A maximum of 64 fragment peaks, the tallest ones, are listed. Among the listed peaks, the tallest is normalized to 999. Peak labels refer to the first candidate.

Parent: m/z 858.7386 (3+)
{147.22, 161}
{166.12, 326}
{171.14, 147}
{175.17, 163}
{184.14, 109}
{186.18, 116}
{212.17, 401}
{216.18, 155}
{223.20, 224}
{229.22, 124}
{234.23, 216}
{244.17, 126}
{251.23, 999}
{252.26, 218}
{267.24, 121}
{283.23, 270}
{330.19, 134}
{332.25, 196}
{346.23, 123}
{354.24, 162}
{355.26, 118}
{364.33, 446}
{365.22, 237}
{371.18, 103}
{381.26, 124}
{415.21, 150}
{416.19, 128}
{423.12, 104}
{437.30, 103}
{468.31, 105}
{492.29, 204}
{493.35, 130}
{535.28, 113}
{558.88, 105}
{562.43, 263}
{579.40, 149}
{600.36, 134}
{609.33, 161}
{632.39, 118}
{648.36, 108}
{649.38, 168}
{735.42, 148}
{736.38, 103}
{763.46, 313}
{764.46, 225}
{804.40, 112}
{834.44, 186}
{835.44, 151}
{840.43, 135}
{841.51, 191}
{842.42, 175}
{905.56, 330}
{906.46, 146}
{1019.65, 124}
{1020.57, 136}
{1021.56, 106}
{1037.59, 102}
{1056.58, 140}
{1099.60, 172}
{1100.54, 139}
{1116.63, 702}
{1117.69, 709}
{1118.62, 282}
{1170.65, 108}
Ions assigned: y1 +K (147.22) | y3 +NA (332.25) | y5 +TE (562.43) | y6 +S (649.38) | y7 +N (763.46) | y8 +A (834.44) | y9 +A (905.56) | y10 +N (1019.65) | y11 +P (1116.63) | y11^2+ (558.88) | y12^2+ +T (609.33) | b2 +IH (251.23) | b3 +L (364.33) | b4 +Q (492.29) | b5 +S (579.40) | b8 +SSS (840.43) | y6-NH3 (632.39) | y11-NH3 (1099.60) | b7-H2O (735.42) | b10-H2O (1037.59) | a2 (223.20) | y11-NH3 M+1 (1100.54)
Candidates:
1. IHLQSSSSTNNTSTPNAANSTENAK 99%
Share of listed intensity explained: 44%
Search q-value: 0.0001
Protein's organism: Apis mellifera
Precursor neutral mass: 2573.194 Da
Residues whose order the peaks leave open: I1-H2, T9-S13, T21-E22, N23-A24

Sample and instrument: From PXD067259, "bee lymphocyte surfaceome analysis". The material is from Apis mellifera. Protein cleavage by trypsin. Acquisition: HCD on Orbitrap Exploris 240. MS2 resolution: low (0.5 m/z tolerance).